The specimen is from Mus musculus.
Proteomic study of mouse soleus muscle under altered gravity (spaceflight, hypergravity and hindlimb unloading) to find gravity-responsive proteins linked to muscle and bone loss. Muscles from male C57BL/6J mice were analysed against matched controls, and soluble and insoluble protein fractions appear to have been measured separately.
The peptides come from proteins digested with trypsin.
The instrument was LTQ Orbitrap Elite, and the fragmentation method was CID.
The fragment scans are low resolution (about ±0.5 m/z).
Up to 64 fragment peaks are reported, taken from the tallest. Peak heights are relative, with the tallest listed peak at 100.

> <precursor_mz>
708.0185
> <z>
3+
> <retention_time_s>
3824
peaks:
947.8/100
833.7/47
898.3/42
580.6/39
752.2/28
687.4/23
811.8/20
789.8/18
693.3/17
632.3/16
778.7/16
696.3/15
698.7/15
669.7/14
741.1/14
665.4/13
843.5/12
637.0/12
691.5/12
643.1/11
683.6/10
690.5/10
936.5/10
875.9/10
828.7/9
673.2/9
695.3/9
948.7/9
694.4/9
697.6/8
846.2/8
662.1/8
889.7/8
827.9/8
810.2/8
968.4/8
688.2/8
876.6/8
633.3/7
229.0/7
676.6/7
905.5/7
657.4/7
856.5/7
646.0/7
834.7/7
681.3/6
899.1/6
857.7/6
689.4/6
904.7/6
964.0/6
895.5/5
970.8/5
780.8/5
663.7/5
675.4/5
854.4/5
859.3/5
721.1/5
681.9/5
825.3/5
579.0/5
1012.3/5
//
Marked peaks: y11++ 580.6, y17+++ 632.3, y12++ 637.0, y13++ 687.4, y7+ 691.5, y14++ or b13++ 752.2, y15++ 833.7, y16++ 898.3, y17++ 947.8, y18++ 1012.3
First choice: VEVEYETLPGWKADTTGAR
Assignment confidence: high, 99%
PTMs: none | Chemical formula: C94H144N24O32 | Theoretical neutral mass: 2121.0378 Da | Share of listed intensity explained: 41% | Cleavages seen: 8 of 18 | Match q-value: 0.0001 | Observed mass: 2121.034 Da | Residues whose order the peaks leave open: Y5-E6, P9-K12, A13-R19